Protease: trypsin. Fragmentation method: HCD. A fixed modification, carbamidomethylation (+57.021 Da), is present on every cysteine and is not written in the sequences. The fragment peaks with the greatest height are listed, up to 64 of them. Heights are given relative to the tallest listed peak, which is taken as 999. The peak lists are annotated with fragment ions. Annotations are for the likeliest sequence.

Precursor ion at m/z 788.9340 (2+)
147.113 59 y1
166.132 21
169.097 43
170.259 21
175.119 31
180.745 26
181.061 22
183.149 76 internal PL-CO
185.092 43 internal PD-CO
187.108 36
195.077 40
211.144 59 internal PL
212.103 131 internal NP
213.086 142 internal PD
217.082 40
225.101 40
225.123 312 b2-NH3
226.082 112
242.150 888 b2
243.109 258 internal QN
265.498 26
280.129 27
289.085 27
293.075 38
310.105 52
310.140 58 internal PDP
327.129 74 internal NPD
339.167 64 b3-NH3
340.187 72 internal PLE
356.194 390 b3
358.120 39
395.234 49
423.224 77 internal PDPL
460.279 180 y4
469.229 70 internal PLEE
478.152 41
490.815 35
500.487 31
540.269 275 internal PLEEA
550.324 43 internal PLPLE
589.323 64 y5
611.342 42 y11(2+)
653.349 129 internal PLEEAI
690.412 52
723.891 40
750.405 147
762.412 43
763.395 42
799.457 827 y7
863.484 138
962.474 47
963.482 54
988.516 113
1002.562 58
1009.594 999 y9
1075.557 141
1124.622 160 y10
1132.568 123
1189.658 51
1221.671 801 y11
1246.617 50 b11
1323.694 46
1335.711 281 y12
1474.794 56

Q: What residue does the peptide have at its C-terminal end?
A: Lysine, written K.

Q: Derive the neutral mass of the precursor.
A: Take the m/z, subtract 1.00728, multiply what remains by 2, and you get 1575.853 Da.

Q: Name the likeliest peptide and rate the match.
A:
1) IQNPDPLPLEEAIK: very high, 99%

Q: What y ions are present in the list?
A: y1, y4, y5, y7, y9, y10, y11 and y12.